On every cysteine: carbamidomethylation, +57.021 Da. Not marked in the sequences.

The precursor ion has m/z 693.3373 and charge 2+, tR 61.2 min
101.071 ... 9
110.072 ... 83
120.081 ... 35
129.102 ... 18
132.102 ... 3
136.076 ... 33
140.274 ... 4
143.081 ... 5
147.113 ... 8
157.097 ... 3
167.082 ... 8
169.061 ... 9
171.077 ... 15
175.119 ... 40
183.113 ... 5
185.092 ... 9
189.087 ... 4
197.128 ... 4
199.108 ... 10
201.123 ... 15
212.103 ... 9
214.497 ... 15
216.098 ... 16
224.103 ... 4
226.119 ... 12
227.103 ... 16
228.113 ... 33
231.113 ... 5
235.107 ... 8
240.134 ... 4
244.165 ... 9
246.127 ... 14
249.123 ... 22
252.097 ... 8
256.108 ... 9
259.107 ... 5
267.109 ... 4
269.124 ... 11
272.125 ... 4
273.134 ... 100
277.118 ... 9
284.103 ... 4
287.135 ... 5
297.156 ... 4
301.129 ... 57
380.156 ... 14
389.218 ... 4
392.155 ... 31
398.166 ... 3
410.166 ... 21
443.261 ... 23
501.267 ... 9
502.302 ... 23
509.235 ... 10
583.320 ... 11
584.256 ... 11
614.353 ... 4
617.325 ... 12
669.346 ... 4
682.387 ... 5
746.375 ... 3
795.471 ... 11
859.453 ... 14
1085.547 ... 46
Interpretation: HYPEIEDLVDR (0.99)
Mods: none | Molecular formula: C61H92N16O21 | Explained intensity: 47% | From protein: Large ribosomal subunit protein uL10 (RPP0, P05317) | Protein's organism: Saccharomyces cerevisiae | Neutral mass: 1384.660 Da | Specificity: one end was not made by the enzyme
Ion assignments:
a2: 273.134
imm. H: 110.072
b2: 301.129
y9: 1085.547
y1: 175.119
imm. Y: 136.076
y4: 502.302
int. PE: 227.103
y7: 859.453
y5: 617.325
int. PEIED: 584.256
int. PE-CO: 199.108
y3: 389.218
y6: 746.375

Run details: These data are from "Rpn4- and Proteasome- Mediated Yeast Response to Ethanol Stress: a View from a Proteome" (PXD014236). The sample material stems from Saccharomyces cerevisiae. Experimental condition: medium: YPD. The proteins had been digested by trypsin. Instrument of acquisition: Q Exactive HF.